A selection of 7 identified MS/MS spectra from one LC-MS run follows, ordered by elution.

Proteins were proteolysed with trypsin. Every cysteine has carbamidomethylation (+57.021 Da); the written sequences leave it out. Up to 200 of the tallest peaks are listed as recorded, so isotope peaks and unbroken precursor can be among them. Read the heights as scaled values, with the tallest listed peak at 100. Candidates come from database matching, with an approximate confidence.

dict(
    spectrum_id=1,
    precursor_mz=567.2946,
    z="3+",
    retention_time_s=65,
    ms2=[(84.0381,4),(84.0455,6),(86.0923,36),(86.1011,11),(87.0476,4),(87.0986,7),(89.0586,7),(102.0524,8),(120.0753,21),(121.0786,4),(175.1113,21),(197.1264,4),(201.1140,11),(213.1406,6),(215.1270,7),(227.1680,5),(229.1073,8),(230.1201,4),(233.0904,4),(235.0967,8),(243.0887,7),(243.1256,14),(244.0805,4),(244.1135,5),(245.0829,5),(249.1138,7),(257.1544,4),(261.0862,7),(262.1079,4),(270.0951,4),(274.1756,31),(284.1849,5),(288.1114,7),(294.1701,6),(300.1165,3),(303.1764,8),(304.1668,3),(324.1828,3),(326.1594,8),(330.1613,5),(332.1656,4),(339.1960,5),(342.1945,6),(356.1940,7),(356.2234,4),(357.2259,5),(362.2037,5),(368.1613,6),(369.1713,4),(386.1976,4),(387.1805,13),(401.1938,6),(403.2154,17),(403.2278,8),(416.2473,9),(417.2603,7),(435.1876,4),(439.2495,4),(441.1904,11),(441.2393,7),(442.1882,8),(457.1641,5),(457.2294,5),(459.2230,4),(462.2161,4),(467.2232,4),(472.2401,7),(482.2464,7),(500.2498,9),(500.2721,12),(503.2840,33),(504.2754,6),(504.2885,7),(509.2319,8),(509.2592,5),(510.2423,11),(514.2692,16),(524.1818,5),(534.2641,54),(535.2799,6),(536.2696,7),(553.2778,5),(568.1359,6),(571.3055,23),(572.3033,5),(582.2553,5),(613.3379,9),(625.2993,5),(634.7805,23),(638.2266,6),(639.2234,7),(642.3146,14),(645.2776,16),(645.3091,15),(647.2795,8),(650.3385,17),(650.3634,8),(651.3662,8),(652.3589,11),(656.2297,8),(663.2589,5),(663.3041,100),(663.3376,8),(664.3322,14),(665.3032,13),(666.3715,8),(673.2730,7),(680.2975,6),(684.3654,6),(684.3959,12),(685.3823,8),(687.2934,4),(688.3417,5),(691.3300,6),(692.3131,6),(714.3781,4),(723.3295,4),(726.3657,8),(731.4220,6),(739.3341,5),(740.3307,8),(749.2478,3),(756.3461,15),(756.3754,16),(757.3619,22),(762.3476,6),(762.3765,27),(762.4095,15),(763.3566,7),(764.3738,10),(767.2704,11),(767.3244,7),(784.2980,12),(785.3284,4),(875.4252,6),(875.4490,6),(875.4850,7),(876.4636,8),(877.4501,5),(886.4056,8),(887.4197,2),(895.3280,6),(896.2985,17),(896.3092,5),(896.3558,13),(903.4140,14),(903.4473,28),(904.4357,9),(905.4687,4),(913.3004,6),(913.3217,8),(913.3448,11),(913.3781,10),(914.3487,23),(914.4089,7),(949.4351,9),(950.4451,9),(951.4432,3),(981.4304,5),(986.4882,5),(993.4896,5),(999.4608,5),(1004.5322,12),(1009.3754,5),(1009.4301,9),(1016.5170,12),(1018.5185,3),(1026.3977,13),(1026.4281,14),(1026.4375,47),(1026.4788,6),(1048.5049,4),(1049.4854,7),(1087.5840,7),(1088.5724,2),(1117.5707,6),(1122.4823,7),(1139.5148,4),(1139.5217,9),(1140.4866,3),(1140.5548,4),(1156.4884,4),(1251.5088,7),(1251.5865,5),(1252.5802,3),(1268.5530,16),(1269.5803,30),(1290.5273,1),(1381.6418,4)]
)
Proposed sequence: IDTAVLALFNQGYFK
Estimated probability: 90%
Other contenders: nothing close
Modified residues: none
Molecular formula: C81H122N18O22
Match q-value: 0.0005
Peak annotations:
514.2692 → y4
642.3146 → y5
756.3754 → y6
903.4473 → y7
1016.5170 → y8
1087.5840 → y9
650.3634 → y11(2+)
330.1613 → b3
500.2721 → b5
684.3959 → b7
625.2993 → y5-NH3
739.3341 → y6-NH3
886.4056 → y7-NH3
500.2498 → y8-NH3(2+)
666.3715 → b7-H2O
84.0455 → imm(Q-NH3)

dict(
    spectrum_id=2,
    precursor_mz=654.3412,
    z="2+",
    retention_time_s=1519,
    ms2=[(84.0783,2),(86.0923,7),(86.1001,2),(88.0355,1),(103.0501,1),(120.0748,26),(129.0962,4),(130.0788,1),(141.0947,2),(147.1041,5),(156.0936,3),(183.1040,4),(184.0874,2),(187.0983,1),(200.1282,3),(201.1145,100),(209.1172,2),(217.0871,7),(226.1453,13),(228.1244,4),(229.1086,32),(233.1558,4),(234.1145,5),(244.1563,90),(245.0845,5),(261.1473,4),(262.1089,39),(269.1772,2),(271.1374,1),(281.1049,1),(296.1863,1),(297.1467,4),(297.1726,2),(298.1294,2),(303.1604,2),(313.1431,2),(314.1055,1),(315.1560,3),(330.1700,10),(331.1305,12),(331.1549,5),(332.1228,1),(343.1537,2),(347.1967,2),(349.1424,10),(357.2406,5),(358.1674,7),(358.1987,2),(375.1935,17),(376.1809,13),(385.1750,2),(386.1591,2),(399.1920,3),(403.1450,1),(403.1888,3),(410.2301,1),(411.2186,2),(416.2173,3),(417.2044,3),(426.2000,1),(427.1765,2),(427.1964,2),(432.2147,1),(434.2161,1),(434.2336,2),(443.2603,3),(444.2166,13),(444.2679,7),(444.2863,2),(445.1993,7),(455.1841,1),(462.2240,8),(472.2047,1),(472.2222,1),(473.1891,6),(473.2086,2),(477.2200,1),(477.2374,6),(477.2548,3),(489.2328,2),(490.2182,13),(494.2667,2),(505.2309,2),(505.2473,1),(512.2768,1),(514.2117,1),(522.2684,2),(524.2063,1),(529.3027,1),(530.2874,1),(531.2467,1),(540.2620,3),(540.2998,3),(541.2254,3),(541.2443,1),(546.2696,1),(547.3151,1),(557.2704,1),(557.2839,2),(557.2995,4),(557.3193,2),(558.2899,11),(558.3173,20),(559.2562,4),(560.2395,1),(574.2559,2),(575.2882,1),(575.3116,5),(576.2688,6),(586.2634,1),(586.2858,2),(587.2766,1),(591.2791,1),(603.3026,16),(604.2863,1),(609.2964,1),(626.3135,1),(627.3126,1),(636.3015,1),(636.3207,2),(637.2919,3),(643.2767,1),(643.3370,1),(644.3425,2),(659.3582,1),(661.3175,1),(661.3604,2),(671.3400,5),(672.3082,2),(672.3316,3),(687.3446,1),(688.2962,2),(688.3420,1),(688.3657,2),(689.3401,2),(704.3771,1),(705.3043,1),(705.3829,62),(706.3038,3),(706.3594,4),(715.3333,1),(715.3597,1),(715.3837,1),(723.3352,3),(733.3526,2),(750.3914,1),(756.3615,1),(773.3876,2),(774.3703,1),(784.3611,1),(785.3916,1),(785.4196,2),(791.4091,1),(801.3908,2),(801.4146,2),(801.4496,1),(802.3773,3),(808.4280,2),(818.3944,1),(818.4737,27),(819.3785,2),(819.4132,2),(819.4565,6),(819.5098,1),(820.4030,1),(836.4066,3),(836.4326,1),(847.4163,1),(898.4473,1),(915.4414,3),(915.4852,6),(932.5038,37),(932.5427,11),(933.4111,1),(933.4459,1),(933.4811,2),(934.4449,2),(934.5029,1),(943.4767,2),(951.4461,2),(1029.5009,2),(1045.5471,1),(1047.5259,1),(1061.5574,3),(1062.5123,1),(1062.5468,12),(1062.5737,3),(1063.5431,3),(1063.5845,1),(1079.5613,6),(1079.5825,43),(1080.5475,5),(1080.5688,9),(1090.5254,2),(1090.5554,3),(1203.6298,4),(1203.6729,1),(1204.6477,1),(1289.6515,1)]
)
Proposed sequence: DIFNLFNSIPK
Estimated probability: 99%
Other contenders: nothing close
Modified residues: none
Molecular formula: C62H94N14O17
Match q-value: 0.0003
Peak annotations:
357.2406 → y3
444.2863 → y4
558.3173 → y5
705.3829 → y6
818.4737 → y7
932.5038 → y8
1079.5825 → y9
540.2998 → y9(2+)
376.1809 → b3
490.2182 → b4
603.3026 → b5
951.4461 → b8
688.3657 → y6-NH3
801.4496 → y7-NH3
915.4852 → y8-NH3
1061.5574 → y9-H2O
1062.5737 → y9-NH3
358.1674 → b3-H2O
472.2047 → b4-H2O
473.1891 → b4-NH3
586.2858 → b5-NH3
733.3526 → b6-NH3
933.4459 → b8-H2O
575.3116 → a5
522.2684 → int FNLF
84.0783 → imm(K-NH3)
1063.5845 → y9-NH3 iso1

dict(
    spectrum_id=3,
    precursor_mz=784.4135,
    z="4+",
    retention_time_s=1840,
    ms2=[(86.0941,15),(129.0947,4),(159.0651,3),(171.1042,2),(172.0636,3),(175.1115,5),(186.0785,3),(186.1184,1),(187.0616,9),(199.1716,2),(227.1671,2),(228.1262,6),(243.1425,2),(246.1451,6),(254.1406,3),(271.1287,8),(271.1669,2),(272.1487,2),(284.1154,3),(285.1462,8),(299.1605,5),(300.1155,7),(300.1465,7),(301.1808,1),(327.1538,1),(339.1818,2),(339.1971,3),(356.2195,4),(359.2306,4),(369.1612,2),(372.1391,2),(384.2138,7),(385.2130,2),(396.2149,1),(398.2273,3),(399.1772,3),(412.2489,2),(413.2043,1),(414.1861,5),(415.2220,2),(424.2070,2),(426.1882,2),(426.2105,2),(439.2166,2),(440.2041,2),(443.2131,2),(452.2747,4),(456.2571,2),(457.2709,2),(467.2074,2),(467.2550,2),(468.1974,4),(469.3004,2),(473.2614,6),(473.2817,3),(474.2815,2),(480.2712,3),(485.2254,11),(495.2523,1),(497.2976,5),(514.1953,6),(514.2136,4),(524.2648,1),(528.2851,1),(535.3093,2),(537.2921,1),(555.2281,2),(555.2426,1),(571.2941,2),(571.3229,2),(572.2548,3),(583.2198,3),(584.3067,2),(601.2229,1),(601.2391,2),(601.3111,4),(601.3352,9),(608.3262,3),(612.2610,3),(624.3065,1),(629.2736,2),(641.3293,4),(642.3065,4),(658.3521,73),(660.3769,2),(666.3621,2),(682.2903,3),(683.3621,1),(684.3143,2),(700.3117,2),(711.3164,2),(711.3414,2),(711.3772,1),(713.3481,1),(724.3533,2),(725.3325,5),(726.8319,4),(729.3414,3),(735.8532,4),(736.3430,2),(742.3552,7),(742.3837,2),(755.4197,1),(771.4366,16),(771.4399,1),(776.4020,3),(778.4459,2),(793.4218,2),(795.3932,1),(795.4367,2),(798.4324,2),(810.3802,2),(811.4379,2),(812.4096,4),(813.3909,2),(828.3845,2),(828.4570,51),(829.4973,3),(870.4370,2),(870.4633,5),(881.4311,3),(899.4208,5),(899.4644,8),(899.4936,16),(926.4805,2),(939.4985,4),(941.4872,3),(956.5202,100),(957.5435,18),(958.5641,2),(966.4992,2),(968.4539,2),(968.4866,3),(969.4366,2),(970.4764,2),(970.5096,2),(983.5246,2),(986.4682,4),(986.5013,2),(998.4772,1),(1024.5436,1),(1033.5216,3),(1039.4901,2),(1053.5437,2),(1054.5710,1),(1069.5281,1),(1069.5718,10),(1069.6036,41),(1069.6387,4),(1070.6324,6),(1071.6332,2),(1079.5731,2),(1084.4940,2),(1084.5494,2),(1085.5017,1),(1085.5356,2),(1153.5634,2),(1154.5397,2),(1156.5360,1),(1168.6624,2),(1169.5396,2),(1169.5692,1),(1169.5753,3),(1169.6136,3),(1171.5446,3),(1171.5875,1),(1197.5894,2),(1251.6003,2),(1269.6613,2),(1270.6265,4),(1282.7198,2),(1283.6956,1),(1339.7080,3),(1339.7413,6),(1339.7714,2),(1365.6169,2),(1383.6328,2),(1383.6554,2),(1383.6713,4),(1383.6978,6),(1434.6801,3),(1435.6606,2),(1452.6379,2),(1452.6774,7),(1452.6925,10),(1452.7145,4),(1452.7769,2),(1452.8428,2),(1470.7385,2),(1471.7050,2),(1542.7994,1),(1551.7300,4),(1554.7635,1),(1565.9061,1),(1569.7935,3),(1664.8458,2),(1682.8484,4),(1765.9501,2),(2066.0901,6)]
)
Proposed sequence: DALNASGLKPSDVDSVILGNVLGAGLGQNIAR
Estimated probability: 99%
Other contenders: nothing close
Modified residues: none
Molecular formula: C134H228N40O46
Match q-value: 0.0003
Peak annotations:
473.2817 → y4
601.3352 → y5
658.3521 → y6
771.4366 → y7
828.4570 → y8
899.4936 → y9
956.5202 → y10
1069.6036 → y11
535.3093 → y11(2+)
1168.6624 → y12
1282.7198 → y13
1339.7413 → y14
1452.8428 → y15
1565.9061 → y16
798.4324 → y24(3+)
983.5246 → y30(3+)
485.2254 → b5
572.2548 → b6
629.2736 → b7
742.3837 → b8
870.4633 → b9
1169.5753 → b12
1383.6713 → b14
735.8532 → b15(2+)
1569.7935 → b16
1682.8484 → b17
2066.0901 → b21
1033.5216 → b21(2+)
456.2571 → y4-NH3
584.3067 → y5-NH3
641.3293 → y6-NH3
811.4379 → y8-NH3
939.4985 → y10-NH3
468.1974 → b5-NH3
555.2426 → b6-NH3
612.2610 → b7-NH3
724.3533 → b8-H2O
725.3325 → b8-NH3
1251.6003 → b13-NH3
1452.6925 → b15-H2O
1551.7300 → b16-H2O
1664.8458 → b17-H2O
1024.5436 → b21-H2O(2+)
300.1155 → int PSD
514.2136 → int PSDVD
601.2391 → int PSDVDS
86.0941 → imm(L/I)
474.2815 → y4 iso1

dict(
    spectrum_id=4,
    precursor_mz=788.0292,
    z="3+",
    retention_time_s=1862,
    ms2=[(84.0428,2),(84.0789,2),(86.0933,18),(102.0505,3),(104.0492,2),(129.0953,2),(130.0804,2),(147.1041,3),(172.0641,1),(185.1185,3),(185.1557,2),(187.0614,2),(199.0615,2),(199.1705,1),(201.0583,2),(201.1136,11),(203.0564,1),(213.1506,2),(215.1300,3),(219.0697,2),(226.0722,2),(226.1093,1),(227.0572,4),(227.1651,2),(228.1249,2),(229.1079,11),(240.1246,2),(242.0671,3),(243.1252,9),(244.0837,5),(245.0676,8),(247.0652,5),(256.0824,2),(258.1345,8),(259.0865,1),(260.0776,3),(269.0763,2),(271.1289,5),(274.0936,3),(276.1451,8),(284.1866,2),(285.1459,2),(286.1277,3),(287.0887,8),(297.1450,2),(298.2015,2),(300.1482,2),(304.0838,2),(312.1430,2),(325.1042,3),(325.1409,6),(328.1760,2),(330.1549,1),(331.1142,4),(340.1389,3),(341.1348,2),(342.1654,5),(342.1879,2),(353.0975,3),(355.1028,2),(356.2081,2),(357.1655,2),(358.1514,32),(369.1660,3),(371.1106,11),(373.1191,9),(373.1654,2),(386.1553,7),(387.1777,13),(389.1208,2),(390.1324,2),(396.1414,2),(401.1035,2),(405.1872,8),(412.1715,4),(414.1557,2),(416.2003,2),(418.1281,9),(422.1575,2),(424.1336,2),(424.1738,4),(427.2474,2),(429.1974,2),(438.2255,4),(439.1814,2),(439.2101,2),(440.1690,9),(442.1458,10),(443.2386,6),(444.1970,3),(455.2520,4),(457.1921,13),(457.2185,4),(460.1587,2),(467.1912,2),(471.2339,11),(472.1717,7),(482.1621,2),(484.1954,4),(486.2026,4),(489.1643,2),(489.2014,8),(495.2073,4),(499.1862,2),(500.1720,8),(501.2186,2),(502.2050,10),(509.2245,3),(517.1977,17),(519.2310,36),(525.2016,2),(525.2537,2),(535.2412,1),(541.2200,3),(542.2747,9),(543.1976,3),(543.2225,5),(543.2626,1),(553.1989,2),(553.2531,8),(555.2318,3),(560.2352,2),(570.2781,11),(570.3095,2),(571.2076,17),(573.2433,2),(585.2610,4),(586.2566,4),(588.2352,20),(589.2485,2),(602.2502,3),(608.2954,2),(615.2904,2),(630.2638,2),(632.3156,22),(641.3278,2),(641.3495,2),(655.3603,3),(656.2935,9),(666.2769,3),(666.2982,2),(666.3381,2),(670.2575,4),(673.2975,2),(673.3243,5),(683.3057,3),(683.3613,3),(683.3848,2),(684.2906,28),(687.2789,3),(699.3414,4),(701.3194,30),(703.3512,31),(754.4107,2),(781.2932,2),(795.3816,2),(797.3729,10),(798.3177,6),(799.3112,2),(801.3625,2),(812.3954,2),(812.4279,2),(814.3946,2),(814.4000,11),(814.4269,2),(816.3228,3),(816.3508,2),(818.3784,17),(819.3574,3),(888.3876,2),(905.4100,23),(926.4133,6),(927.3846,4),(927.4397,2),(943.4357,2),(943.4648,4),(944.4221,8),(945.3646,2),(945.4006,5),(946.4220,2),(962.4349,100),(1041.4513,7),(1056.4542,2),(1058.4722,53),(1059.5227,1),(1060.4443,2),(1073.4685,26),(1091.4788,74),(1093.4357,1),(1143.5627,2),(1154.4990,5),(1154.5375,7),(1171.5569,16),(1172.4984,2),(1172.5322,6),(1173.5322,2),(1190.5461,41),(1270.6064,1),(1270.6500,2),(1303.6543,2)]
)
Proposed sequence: MDGNVAILEDIVEGSDALSEER
Estimated probability: 90%
Other contenders: nothing close
Modified residues: none
Molecular formula: C97H160N26O40S
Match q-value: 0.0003
Peak annotations:
819.3574 → y7
418.1281 → b4
517.1977 → b5
588.2352 → b6
701.3194 → b7
814.4000 → b8
943.4648 → b9
1058.4722 → b10
1171.5569 → b11
1270.6064 → b12
615.2904 → y5-H2O
801.3625 → y7-H2O
888.3876 → y8-H2O
945.4006 → y9-H2O
401.1035 → b4-NH3
499.1862 → b5-H2O
500.1720 → b5-NH3
571.2076 → b6-NH3
683.3057 → b7-H2O
684.2906 → b7-NH3
797.3729 → b8-NH3
926.4133 → b9-NH3
1041.4513 → b10-NH3
1154.5375 → b11-NH3
673.3243 → a7
1143.5627 → a11
373.1654 → int VEGS
427.2474 → int AILE
84.0428 → imm(E-H2O)
86.0933 → imm(L/I)
104.0492 → imm(M)

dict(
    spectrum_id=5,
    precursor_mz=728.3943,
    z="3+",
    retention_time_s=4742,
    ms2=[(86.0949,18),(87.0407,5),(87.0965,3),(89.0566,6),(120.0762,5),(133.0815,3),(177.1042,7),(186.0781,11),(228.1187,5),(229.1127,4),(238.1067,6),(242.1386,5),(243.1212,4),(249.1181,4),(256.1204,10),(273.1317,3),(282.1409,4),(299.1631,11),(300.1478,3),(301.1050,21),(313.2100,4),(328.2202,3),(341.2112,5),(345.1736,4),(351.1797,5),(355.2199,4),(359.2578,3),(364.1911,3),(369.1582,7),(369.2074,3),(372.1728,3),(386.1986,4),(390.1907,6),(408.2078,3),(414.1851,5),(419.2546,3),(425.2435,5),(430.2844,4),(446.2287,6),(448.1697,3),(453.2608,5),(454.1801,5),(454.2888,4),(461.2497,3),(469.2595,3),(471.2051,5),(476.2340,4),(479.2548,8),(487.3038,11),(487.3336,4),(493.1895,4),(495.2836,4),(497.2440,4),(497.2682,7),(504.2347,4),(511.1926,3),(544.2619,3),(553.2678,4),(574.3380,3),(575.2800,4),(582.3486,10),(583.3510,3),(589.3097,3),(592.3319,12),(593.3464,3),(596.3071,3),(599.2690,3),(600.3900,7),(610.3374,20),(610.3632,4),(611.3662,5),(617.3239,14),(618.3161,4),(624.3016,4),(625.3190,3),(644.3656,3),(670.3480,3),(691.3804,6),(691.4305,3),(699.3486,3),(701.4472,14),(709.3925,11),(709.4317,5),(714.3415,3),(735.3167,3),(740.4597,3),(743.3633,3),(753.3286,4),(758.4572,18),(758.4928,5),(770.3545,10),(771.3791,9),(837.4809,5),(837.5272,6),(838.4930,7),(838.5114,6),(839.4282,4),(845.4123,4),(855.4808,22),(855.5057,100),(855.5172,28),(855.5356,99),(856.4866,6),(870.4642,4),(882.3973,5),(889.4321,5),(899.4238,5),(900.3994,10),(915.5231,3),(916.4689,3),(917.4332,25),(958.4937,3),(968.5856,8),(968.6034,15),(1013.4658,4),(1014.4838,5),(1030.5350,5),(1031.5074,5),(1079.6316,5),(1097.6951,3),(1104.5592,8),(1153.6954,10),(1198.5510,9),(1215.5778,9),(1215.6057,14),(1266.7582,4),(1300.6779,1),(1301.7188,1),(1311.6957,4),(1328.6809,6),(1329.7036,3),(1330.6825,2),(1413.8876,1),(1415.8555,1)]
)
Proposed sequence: ANDLGGLEFLGQLPGTLGALVK
Estimated probability: 90%
Other contenders: nothing close
Modified residues: none
Molecular formula: C99H163N25O30
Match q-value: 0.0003
Peak annotations:
359.2578 → y3
487.3336 → y5
701.4472 → y7
855.5356 → y9
968.6034 → y10
1153.6954 → y12
1266.7582 → y13
770.3545 → b8
917.4332 → b9
1030.5350 → b10
1215.6057 → b12
1328.6809 → b13
740.4597 → y8-H2O
837.5272 → y9-H2O
838.5114 → y9-NH3
419.2546 → y9-H2O(2+)
1079.6316 → y11-NH3
624.3016 → b7-NH3
753.3286 → b8-NH3
899.4238 → b9-H2O
900.3994 → b9-NH3
1198.5510 → b12-NH3
1300.6779 → a13
497.2682 → int PGTLGA
86.0949 → imm(L/I)

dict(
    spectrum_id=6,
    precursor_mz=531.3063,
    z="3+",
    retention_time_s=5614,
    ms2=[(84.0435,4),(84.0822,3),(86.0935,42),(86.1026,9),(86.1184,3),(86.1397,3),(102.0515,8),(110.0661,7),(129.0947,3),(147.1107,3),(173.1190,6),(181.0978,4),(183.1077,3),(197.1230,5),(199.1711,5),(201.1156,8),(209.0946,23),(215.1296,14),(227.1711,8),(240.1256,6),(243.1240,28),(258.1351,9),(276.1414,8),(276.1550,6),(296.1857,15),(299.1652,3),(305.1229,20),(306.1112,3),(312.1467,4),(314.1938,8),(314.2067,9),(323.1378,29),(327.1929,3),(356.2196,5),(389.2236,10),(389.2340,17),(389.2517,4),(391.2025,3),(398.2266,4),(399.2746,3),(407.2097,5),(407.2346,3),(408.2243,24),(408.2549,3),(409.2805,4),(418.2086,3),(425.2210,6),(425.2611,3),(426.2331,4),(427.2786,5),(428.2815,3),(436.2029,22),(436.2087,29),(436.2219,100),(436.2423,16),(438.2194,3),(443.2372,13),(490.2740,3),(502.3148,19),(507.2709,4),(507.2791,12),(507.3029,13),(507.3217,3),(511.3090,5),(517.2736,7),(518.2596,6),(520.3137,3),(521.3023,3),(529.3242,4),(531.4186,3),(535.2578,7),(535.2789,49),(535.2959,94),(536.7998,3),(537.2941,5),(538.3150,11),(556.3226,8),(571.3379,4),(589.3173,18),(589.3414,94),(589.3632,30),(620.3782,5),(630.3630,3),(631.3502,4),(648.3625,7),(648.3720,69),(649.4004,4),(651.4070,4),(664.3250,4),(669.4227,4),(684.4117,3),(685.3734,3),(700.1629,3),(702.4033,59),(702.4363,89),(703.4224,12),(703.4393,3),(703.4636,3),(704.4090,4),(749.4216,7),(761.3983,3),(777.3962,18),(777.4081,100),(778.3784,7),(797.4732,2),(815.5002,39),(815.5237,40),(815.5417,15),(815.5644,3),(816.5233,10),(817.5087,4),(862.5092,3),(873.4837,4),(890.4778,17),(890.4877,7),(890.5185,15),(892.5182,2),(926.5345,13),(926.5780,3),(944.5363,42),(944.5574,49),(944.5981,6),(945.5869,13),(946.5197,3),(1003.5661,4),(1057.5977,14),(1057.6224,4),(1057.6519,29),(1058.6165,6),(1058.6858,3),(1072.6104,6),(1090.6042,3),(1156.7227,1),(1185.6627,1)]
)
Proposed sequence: HANIVIEIISLLEK
Estimated probability: 99%
Other contenders: nothing close
Modified residues: none
Molecular formula: C73H126N18O21
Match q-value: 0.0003
Peak annotations:
147.1107 → y1
276.1550 → y2
389.2340 → y3
502.3148 → y4
589.3632 → y5
702.4363 → y6
815.5237 → y7
944.5574 → y8
1057.6519 → y9
529.3242 → y9(2+)
1156.7227 → y10
436.2219 → b4
535.2959 → b5
648.3720 → b6
777.4081 → b7
389.2236 → b7(2+)
890.5185 → b8
1090.6042 → b10
571.3379 → y5-H2O
926.5345 → y8-H2O
520.3137 → y9-H2O(2+)
518.2596 → b5-NH3
630.3630 → b6-H2O
631.3502 → b6-NH3
873.4837 → b8-NH3
1072.6104 → b10-H2O
536.7998 → b10-H2O(2+)
537.2941 → b10-NH3(2+)
507.3029 → a5
749.4216 → a7
862.5092 → a8
314.2067 → int IIS
84.0435 → imm(E-H2O)
86.0935 → imm(L/I)
703.4393 → y6 iso1
816.5233 → y7 iso1

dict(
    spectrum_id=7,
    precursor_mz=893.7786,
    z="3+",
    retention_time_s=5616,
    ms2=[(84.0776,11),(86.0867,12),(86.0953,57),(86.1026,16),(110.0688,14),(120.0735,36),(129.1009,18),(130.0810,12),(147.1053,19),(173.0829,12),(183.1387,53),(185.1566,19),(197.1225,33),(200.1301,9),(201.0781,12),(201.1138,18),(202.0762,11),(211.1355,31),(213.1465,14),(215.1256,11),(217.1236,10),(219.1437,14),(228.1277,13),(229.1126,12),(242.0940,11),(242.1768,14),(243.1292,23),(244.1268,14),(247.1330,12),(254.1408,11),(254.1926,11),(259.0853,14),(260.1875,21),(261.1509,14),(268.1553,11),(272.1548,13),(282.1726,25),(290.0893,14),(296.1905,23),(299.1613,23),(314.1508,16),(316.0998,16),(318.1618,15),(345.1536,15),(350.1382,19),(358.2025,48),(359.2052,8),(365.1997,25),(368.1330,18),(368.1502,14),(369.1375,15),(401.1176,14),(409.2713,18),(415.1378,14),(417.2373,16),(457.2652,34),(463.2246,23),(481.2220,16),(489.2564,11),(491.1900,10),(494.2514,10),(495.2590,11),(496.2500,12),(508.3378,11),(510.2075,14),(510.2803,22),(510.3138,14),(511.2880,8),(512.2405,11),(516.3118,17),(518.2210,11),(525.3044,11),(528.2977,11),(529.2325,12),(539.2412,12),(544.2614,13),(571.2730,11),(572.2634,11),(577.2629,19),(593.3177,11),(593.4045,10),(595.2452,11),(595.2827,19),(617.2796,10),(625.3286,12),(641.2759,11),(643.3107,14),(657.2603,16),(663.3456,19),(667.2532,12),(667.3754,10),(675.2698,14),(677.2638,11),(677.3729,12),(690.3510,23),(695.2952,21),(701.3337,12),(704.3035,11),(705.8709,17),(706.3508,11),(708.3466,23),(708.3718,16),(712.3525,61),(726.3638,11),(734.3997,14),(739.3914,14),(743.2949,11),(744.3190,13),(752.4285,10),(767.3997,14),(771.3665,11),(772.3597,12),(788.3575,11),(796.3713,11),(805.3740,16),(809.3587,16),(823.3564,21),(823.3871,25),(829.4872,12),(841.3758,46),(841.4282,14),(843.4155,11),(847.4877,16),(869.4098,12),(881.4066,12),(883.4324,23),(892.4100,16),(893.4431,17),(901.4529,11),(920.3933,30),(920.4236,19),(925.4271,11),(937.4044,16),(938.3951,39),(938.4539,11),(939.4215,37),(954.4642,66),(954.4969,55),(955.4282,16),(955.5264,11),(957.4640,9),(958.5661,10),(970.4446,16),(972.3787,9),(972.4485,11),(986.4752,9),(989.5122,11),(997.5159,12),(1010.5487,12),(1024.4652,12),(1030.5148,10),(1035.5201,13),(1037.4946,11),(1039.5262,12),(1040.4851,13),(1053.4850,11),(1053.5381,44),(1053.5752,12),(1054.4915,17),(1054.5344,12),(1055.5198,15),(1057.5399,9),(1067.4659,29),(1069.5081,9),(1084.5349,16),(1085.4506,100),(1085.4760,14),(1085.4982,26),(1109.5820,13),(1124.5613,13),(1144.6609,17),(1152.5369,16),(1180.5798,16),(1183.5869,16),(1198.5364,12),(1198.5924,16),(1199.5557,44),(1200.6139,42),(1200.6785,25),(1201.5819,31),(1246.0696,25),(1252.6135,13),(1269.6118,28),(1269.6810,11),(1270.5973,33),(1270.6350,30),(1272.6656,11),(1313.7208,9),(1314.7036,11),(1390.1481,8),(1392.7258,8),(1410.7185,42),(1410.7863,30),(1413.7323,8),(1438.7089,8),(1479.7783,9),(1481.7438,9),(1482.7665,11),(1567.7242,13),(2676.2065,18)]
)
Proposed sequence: ETHLNIDDFIAPLFVIESDSYIK
Estimated probability: 99%
Other contenders: nothing close
Modified residues: none
Molecular formula: C124H187N27O39
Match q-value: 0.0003
Peak annotations:
625.3286 → y5
712.3525 → y6
954.4642 → y8
1053.5381 → y9
1200.6139 → y10
1313.7208 → y11
705.8709 → y12(2+)
368.1502 → b3
595.2827 → b5
708.3718 → b6
823.3871 → b7
1085.4982 → b9
1198.5924 → b10
1269.6118 → b11
129.1009 → y1-H2O
247.1330 → y4-NH3(2+)
1035.5201 → y9-H2O
1183.5869 → y10-NH3
1392.7258 → y12-H2O
463.2246 → b4-H2O
577.2629 → b5-H2O
690.3510 → b6-H2O
805.3740 → b7-H2O
920.4236 → b8-H2O
1067.4659 → b9-H2O
1180.5798 → b10-H2O
1201.5819 → b21-H2O(2+)
86.0953 → imm(L/I)
110.0688 → imm(H)
1054.5344 → y9 iso1